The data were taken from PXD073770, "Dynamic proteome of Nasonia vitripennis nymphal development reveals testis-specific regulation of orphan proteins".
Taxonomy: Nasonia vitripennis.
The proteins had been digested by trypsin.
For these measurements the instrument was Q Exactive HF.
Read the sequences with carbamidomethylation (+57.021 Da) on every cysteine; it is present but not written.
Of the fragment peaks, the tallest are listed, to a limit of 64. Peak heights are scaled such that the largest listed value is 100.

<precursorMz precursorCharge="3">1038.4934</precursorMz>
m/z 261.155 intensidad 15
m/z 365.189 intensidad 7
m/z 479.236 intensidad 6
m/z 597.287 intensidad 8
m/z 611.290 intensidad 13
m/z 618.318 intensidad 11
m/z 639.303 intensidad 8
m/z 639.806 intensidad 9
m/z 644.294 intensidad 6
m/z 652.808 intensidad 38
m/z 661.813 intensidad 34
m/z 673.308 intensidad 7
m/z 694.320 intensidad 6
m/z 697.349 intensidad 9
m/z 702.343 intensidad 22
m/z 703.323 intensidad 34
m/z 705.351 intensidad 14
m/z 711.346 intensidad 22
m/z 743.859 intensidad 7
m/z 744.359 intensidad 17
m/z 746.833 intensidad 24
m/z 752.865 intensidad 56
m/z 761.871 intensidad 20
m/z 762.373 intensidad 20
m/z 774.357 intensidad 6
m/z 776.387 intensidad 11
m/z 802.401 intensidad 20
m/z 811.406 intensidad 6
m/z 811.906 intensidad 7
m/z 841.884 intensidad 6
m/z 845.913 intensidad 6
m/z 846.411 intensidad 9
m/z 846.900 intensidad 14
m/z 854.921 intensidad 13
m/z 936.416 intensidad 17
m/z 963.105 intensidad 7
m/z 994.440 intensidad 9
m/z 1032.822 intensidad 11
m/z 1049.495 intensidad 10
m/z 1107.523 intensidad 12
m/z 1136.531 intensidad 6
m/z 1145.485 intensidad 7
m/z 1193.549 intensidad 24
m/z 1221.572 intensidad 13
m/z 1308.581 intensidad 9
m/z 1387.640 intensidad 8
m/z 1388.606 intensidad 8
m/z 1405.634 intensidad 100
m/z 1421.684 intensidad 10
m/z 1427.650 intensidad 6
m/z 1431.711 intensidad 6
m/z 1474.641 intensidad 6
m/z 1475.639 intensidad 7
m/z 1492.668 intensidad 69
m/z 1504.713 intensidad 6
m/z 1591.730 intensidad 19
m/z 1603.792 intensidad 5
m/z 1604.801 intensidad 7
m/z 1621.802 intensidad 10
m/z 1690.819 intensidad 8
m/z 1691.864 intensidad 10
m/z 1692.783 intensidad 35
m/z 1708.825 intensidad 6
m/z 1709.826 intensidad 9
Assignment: INHNGHTGYLNTVTVSPDGSLCASGGKDNK
Certainty: firm
Modifications: only the fixed ones | Calculated mass: 3112.4632 Da | Cleavages seen: 21 of 29 | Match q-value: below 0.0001 | Protein match: Small ribosomal subunit protein RACK1 (100117752, A0A7M7QRJ8) | Organism: Nasonia vitripennis | Precursor neutral mass: 3112.458 Da | Order taken from the database: I1-H3, G5-H6, G8-Y9, G25-D28, N29-K30
Assignments: {"y14": 1405.634, "y15": 1492.668, "b14-H2O++": 752.865, "b12-H2O++": 652.808, "y17": 1692.783, "b12++": 661.813, "y14++": 703.323, "y15++": 746.833, "y12": 1193.549, "b13++": 711.346, "b13-H2O++": 702.343, "b14++ M+1": 762.373, "b15-H2O++": 802.401, "b14++": 761.871, "y16": 1591.730, "y9": 936.416, "y2": 261.155, "y7": 705.351, "y17++": 846.900, "b11++": 611.290, "b16++": 854.921, "b11": 1221.572, "b10": 1107.523, "y6": 618.318, "parent-NH3+++": 1032.822, "y8": 776.387, "b13": 1421.684, "y10": 1049.495, "b15": 1621.802, "b16 M+1": 1709.826, "b16-NH3++": 846.411, "y13": 1308.581, "b9": 994.440, "y12++": 597.287, "y14-NH3": 1388.606, "b16-H2O": 1690.819, "b15++ M+1": 811.906, "y15-NH3": 1475.639, "b15-H2O M+1": 1604.801, "b3": 365.189, "b6": 673.308, "b7": 774.357, "b16": 1708.825, "b16-H2O++": 845.913, "y14-H2O++": 694.320, "y11": 1136.531, "b14-H2O": 1504.713, "y15-H2O": 1474.641, "b4": 479.236, "b15++": 811.406, "b15-H2O": 1603.792}